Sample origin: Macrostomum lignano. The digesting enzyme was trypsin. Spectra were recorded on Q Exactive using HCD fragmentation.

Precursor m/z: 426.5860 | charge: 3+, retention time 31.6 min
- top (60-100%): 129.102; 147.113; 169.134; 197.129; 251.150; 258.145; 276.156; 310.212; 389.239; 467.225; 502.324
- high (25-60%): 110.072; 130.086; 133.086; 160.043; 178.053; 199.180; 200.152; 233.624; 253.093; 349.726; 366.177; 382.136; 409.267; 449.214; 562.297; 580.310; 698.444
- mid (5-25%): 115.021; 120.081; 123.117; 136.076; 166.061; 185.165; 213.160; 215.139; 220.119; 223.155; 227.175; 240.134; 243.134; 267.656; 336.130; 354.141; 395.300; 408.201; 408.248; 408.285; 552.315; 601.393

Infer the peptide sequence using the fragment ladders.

The precursor ion (m/z 426.5860, charge 3+) has a neutral mass of 1276.736 Da.

y ladder, read from the C-terminal end, beginning with water plus a proton (19.018):
y1 147.113: +128.095 = K
y2 276.156: +129.043 = E
y3 389.239: +113.083 = L/I
y4 502.324: +113.085 = L/I
y5 601.393: +99.069 = V
y6 698.444: +97.051 = P
From the end of the y ladder to the whole peptide (MH+): 579.30 = an open gap

b series from the N-terminal end, starting value H+ (1.007):
b2 251.150: +250.143 = a gap, perhaps H + L/I
b3 366.177: +115.027 = D
b4 467.225: +101.048 = T
b5 580.310: +113.085 = L/I

Putting the steps together: [250.143 Da]DTLPVLLEK. This is not a full sequence. I and L are not distinguished.

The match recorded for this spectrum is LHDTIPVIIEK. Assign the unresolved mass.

- LH: calculated 250.143, observed 250.143
The whole peptide comes to 1276.739 Da, against 1276.736 measured.

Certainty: 99%
Fragment matches:
mz,ion
110.072,imm H
129.102,y1-H2O
130.086,y1-NH3
147.113,y1
169.134,internal PV-CO
185.165,internal VI-CO
197.129,internal PV
199.180,internal II-CO
213.160,internal VI
215.139,internal TI
223.155,a2
227.175,internal II
243.134,internal IE
251.150,b2
253.093,internal HD
258.145,y2-H2O
276.156,y2
310.212,internal IPV
336.130,internal HDT-H2O
349.726,y6++
354.141,internal HDT
366.177,b3
389.239,y3
449.214,b4-H2O
467.225,b4
502.324,y4
552.315,a5
562.297,b5-H2O
580.310,b5
601.393,y5
698.444,y6